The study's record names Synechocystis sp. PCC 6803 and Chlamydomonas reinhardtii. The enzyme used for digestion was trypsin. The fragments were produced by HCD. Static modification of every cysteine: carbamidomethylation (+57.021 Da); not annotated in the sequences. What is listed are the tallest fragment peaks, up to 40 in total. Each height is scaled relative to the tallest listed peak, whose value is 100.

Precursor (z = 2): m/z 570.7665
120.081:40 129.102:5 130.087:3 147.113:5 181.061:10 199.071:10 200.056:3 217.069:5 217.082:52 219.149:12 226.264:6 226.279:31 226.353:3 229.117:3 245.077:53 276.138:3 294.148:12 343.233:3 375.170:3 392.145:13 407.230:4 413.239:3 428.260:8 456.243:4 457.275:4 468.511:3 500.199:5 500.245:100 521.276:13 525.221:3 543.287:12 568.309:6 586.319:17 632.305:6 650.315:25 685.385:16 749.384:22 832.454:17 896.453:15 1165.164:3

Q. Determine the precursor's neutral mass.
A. 1139.518 Da, which is the difference m/z − 1.00728 multiplied by 2.

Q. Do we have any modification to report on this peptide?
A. Modified: yes (oxidation on M8).

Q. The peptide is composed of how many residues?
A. Residue count: 9.

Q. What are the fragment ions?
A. 245.077 b2; 217.082 a2; 120.081 F immonium; 650.315 y5; 749.384 y6; 832.454 y7-CH4SO; 586.319 y5-CH4SO; 685.385 y6-CH4SO; 896.453 y7; 392.145 b3; 521.276 y4; 294.148 y2; 632.305 y5-H2O; 129.102 y1-H2O; 147.113 y1; 407.230 y3; 457.275 y4-CH4SO; 456.243 int VENI; 130.087 y1-NH3; 343.233 y3-CH4SO; 276.138 y2-H2O; 229.117 int VE; 375.170 int NIM(ox)

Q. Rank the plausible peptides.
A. DEFVENIM(ox)K
Estimated probability: 99%
Could also be: -

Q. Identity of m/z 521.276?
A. Ion: y4. m/z: 521.276. Corresponds to the last 4 residues (NIMK), charge 1+.